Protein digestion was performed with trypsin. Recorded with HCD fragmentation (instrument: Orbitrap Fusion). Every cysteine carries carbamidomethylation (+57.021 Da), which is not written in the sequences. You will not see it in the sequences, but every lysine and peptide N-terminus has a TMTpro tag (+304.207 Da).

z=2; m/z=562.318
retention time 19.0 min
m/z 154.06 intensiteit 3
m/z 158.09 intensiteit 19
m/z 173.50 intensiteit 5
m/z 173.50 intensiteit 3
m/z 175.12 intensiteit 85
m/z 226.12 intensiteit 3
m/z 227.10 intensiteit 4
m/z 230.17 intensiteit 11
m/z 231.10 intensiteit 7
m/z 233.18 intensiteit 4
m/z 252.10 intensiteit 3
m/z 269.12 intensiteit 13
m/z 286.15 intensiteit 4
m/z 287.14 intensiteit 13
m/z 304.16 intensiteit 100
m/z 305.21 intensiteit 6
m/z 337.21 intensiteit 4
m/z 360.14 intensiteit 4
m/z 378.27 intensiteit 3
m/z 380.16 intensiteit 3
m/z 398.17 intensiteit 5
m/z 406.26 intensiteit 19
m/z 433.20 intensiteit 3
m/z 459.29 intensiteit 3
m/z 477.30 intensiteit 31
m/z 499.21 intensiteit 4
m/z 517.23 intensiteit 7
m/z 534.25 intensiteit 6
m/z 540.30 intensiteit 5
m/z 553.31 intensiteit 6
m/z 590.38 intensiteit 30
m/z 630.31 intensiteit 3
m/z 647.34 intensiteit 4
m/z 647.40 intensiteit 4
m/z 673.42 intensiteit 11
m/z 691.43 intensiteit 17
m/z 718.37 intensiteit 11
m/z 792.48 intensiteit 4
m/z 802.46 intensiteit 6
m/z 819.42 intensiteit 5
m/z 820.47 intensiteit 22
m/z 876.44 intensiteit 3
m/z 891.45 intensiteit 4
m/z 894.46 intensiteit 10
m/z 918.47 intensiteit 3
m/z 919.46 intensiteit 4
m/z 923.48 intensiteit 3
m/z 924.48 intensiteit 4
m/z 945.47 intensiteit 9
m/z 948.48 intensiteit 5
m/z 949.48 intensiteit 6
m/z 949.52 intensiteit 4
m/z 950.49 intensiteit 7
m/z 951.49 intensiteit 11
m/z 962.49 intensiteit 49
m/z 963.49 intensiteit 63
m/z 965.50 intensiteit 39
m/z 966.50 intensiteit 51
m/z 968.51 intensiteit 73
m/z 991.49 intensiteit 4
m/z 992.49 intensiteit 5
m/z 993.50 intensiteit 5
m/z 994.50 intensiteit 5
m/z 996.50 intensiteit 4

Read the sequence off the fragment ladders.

The precursor ion at m/z 562.318 carries charge 2+, so its neutral mass is 1122.621 Da.

y fragments, read from the C-terminus, starting with one water and one proton (19.018):
y1 175.12: +156.10 = R
y2 304.16: +129.04 = E
y3 433.20: +129.04 = E
y4 534.25: +101.05 = T
y5 647.34: +113.09 = L/I
y6 718.37: +71.03 = A
From: last y ion; to: whole peptide (MH+); difference: 405.26 = T with the terminal +304.21

b ladder from the N-terminus, baseline proton = 1.007:
b1 406.26: +405.25 = T with the terminal +304.21
b2 477.30: +71.04 = A
b3 590.38: +113.08 = L/I
b4 691.43: +101.05 = T
b5 820.47: +129.04 = E
b6 949.52: +129.05 = E
MH+ minus water minus the last b ion: 156.10 = R

TALTEER is the matched peptide, and its calculated mass is 1122.621 Da. Telling L from I takes more than these masses.

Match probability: 0.99
Peaks accounted for: y1-NH3 = 158.09, y1 = 175.12, int TE = 231.10, y2-H2O = 286.15, y2-NH3 = 287.14, y2 = 304.16, tag ion = 305.21, int TEE = 360.14, a1 = 378.27, b1 = 406.26, y3 = 433.20, b2-H2O = 459.29, b2 = 477.30, y4-NH3 = 517.23, y4 = 534.25, prec-H2O++ = 553.31, b3 = 590.38, y5-NH3 = 630.31, y5 = 647.34, b4-H2O = 673.42, b4 = 691.43, y6 = 718.37, a5 = 792.48, b5-H2O = 802.46, b5 = 820.47, b6 = 949.52